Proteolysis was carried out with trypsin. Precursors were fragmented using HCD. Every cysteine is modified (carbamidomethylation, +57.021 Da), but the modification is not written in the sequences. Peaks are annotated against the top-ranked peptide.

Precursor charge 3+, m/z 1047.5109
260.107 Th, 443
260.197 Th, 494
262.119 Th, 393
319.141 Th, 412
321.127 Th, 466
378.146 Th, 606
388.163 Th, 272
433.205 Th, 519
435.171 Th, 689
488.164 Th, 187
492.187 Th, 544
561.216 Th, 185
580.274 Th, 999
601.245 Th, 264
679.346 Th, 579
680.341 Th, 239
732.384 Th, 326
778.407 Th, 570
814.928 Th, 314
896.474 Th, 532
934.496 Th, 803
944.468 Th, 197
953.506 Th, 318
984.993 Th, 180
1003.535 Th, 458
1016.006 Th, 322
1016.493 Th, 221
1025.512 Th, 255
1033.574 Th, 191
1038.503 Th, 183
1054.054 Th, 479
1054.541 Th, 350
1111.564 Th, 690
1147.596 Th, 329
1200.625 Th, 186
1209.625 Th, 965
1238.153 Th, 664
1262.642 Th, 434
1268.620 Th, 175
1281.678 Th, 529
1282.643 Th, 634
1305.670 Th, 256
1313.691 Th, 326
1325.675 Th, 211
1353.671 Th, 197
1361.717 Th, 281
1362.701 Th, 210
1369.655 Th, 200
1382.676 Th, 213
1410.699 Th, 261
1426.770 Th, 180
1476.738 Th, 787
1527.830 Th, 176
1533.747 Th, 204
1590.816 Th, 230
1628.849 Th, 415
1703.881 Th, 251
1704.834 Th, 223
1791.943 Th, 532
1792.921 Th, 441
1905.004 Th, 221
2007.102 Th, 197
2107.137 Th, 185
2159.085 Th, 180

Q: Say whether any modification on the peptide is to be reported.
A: Yes, it carries acetylation on the N-terminus.

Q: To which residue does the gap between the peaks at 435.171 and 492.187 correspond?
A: Measured gap 57.016 versus residue mass 57.021: a match to glycine (G).

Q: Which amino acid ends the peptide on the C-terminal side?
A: K (lysine).

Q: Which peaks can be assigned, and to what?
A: 260.197 -> y2, 732.384 -> y7, 944.468 -> y9, 1313.691 -> y12, 1426.770 -> y13, 1527.830 -> y14, 1628.849 -> y15, 814.928 -> y15++, 1791.943 -> y16, 896.474 -> y16++, 1905.004 -> y17, 1003.535 -> y18++, 2107.137 -> y19, 1054.054 -> y19++, 1111.564 -> y20++, 1209.625 -> y22++, 1238.153 -> y23++, 1281.678 -> y24++, 1353.671 -> y26++, 1410.699 -> y28++, 321.127 -> b2, 378.146 -> b3, 435.171 -> b4, 492.187 -> b5, 1200.625 -> y22-H2O++, 561.216 -> b6-H2O, 262.119 -> internal FGG, 319.141 -> internal FGGG

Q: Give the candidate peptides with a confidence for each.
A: (ac)-MFGGGSSGPVDTTLYTTLNVRPDASQADIK (firm, 99%)

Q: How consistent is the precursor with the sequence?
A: Calculation gives m/z 1047.5117, hence an error of -0.7 ppm.

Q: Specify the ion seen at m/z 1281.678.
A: The ion y24++ accounts for m/z 1281.678: the last 24 residues (SGPVDTTLYTTLNVRPDASQADIK), charge 2+.

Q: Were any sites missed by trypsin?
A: The peptide contains none.